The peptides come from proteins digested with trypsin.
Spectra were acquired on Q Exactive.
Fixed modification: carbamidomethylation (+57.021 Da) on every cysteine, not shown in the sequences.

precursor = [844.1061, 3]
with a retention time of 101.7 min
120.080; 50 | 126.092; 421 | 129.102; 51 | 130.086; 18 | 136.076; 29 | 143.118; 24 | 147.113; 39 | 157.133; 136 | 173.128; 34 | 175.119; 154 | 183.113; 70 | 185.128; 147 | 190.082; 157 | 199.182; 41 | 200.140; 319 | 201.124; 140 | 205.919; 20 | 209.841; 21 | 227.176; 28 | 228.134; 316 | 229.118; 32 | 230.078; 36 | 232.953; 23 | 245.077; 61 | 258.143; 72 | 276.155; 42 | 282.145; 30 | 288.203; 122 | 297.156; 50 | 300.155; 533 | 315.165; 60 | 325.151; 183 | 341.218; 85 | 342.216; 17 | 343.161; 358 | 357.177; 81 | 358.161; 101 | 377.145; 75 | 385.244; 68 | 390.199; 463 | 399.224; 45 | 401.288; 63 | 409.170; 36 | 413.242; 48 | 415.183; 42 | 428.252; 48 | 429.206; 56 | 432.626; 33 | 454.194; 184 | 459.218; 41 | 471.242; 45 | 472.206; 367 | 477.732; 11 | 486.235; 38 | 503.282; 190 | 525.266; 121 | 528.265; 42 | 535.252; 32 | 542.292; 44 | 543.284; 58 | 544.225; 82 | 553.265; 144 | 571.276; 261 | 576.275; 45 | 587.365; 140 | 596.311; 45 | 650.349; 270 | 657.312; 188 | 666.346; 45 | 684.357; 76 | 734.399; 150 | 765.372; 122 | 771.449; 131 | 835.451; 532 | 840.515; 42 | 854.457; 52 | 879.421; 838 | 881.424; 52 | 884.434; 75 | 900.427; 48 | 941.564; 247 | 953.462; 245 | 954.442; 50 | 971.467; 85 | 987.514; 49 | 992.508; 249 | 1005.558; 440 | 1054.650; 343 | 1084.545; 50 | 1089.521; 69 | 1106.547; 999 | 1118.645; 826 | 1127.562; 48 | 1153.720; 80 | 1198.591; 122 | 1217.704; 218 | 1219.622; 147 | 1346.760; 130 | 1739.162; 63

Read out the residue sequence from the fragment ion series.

The precursor at m/z 844.1061 with charge 3+ has a neutral mass of 2529.296 Da.

y series, read from the C-terminus, starting from water plus a proton (19.018):
y1 147.113: +128.095 = K
y2 276.155: +129.042 = E
y3 390.199: +114.044 = N
y4 503.282: +113.083 = L/I
y5 650.349: +147.067 = F
y6 765.372: +115.023 = D
y7 879.421: +114.049 = N
y8 992.508: +113.087 = L/I
y9 1106.547: +114.039 = N
y10 1219.622: +113.075 = L/I
Delta mass, final y ion to intact peptide (MH+): 1310.68 = unidentified residues

b series | from N-terminus | start H+ (1.007):
b2 185.128: +184.121 = a gap, perhaps A + L/I
b3 300.155: +115.027 = D
b4 413.242: +113.087 = L/I
b5 528.265: +115.023 = D
b6 657.312: +129.047 = E
b8 884.434: +227.122 = a gap, perhaps A + R, or L/I + N, or Q + V
b9 971.467: +87.033 = S
b10 1084.545: +113.078 = L/I
b11 1198.591: +114.046 = N

The complement of y 1219.622 lies 113.10 from b 1198.591: L/I

From these steps alone: [184.121 Da]DLDE[227.122 Da]SLNLLNLNDFLNEK. Each L may be isoleucine.

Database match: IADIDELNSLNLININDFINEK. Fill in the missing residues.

184.121 = IA (calculated 184.121)
227.122 = LN (calculated 227.127)
Whole peptide: calculated 2529.296 Da, measured 2529.296.

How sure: 99%
Peak annotations:
147.113  y1+
276.155  y2+
390.199  y3+
503.282  y4+
650.349  y5+
765.372  y6+
879.421  y7+
992.508  y8+
1106.547  y9+
1219.622  y10+
185.128  b2+
300.155  b3+
413.242  b4+
528.265  b5+
657.312  b6+
884.434  b8+
971.467  b9+
1084.545  b10+
1198.591  b11+
129.102  y1-H2O+
130.086  y1-NH3+
258.143  y2-H2O+
1089.521  y9-NH3+
282.145  b3-H2O+
953.462  b9-H2O+
954.442  b9-NH3+
157.133  a2+
385.244  a4+
297.156  int LNS-H2O
315.165  int LNS
341.218  int LNL
343.161  int IND
357.177  int ELN
358.161  int IDE
377.145  int NDF
415.183  int ADID
428.252  int LNSL
429.206  int NSLN
471.242  int IDEL
472.206  int DELN
120.080  Imm-F